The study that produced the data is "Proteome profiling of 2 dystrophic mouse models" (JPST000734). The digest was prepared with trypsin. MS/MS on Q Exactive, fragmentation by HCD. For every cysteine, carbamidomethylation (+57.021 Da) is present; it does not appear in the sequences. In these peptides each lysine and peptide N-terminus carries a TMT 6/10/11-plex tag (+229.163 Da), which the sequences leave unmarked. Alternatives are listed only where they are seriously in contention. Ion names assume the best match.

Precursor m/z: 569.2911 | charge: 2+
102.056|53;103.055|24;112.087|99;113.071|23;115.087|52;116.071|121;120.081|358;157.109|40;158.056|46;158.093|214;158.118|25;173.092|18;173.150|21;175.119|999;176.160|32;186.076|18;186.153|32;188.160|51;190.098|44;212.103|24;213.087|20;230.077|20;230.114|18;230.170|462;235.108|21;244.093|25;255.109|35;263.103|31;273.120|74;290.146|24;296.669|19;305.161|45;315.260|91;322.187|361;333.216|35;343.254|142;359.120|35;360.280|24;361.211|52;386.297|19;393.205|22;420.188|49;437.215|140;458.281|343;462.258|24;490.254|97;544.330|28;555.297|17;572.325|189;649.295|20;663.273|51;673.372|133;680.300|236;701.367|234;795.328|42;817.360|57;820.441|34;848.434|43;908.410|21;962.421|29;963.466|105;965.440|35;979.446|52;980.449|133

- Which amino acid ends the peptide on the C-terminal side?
  Arginine [R].

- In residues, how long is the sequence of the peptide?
  The peptide has 7 residues.

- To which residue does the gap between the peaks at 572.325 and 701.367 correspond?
  The interval measures 129.042 and matches glutamate (E), residue mass 129.043.

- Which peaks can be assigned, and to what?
  175.12,y1 +R
290.15,y2 +D
437.22,y3 +F
680.30,y5 +NE
795.33,y6 +D
343.25,b1 +L
458.28,b2 +D
572.33,b3 +N
701.37,b4 +E
848.43,b5 +F
963.47,b6 +D
157.11,y1-H2O
158.09,y1-NH3
273.12,y2-NH3
420.19,y3-NH3
663.27,y5-NH3
555.30,b3-NH3
315.26,a1
544.33,a3
673.37,a4
820.44,a5
230.08,internal DN
235.11,internal FD-CO
244.09,internal NE
263.10,internal FD
359.12,internal DNE
102.06,imm E
112.09,imm R-NH3
120.08,imm F
230.17,tag ion

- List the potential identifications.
  LDNEFDR (very strong)

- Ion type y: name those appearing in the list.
  y1, y2, y3, y5 and y6.

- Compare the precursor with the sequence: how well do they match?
  By calculation the m/z is 569.2905, which means an error of +1.0 ppm.

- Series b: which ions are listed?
  b1, b2, b3, b4, b5 and b6.